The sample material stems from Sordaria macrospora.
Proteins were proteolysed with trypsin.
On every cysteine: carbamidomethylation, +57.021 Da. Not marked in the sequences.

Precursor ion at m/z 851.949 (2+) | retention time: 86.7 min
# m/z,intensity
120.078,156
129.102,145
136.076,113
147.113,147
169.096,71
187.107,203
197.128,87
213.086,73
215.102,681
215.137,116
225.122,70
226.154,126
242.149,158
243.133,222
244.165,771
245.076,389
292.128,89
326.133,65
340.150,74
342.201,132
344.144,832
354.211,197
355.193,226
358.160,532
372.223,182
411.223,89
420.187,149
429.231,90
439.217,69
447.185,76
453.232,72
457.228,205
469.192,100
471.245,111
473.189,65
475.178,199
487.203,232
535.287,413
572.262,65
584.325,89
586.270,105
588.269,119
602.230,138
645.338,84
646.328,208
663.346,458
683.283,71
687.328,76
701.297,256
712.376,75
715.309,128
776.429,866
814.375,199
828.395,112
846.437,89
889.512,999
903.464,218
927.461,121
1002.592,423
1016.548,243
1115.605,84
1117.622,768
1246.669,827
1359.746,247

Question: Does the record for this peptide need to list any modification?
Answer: No modifications to list.

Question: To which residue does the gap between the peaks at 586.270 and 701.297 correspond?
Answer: The gap equals 115.027 and corresponds to aspartate (D), which has a residue mass of 115.027.

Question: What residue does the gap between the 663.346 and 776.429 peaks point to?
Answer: Delta = 113.083; match: leucine or isoleucine (L/I) (residue mass 113.084).

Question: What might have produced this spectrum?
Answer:
1. VDELEDILLQYQPK: 99%

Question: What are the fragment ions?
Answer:
m/z 129.102: y1-H2O
m/z 136.076: Imm-Y
m/z 147.113: y1
m/z 187.107: a2
m/z 215.102: b2
m/z 215.137: internal EL-CO
m/z 225.122: internal EL-H2O
m/z 226.154: y2-H2O
m/z 242.149: internal LQ
m/z 243.133: internal EL
m/z 244.165: y2
m/z 245.076: internal DE
m/z 292.128: internal QY
m/z 326.133: b3-H2O
m/z 340.150: internal DEL-H2O
m/z 342.201: internal DIL
m/z 344.144: b3
m/z 354.211: y3-H2O
m/z 355.193: y3-NH3
m/z 358.160: internal DEL
m/z 372.223: y3
m/z 420.187: internal QYQ
m/z 429.231: a4
m/z 439.217: b4-H2O
m/z 457.228: b4
m/z 471.245: internal LEDI
m/z 487.203: internal DELE
m/z 535.287: y4
m/z 586.270: b5
m/z 663.346: y5
m/z 683.283: b6-H2O
m/z 701.297: b6
m/z 776.429: y6
m/z 814.375: b7
m/z 889.512: y7
m/z 927.461: b8
m/z 1002.592: y8
m/z 1117.622: y9
m/z 1246.669: y10
m/z 1359.746: y11

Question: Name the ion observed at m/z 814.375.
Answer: m/z 814.375 = b7; the first 7 residues (VDELEDI), charge 1+.

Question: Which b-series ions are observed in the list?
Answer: b2, b3, b4, b5, b6, b7 and b8.

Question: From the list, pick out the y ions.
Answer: y1, y2, y3, y4, y5, y6, y7, y8, y9, y10 and y11.

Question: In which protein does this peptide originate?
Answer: CP-type G domain-containing protein (SMACR_04423, A0A8S8ZPW4), residues 320 to 333.